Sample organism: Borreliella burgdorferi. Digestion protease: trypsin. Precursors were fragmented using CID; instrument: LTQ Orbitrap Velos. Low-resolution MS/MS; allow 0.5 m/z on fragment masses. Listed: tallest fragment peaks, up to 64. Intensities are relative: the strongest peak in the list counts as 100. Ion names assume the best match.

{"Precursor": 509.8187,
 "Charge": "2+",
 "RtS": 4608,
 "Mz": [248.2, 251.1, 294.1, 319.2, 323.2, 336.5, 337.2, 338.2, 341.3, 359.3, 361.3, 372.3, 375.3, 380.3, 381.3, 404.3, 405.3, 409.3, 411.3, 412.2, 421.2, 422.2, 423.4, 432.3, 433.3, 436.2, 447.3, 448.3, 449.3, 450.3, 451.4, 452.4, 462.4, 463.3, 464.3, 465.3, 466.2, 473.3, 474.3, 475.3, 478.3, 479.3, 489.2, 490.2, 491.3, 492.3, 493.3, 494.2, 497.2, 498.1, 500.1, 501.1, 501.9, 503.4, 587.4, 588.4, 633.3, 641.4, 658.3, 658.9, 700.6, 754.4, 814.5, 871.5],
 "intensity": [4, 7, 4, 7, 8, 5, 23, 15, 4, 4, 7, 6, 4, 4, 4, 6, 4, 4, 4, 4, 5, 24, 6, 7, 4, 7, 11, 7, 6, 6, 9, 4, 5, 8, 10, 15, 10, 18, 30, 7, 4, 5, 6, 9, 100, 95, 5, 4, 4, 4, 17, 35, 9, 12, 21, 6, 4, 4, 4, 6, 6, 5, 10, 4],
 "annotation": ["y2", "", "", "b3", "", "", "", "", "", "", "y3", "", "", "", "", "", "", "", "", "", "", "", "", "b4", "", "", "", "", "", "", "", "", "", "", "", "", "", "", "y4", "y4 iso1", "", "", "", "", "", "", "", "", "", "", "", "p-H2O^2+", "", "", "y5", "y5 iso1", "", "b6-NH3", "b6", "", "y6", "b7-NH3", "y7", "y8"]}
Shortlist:
#1 FGNLILITK: confident, 99%
PTMs: none | Source protein: Chaperone protein DnaJ (dnaJ, P28616) | Location: 323-331 | Species: Borreliella burgdorferi | Precursor neutral mass: 1017.623 Da | Residues whose order the peaks leave open: T8-K9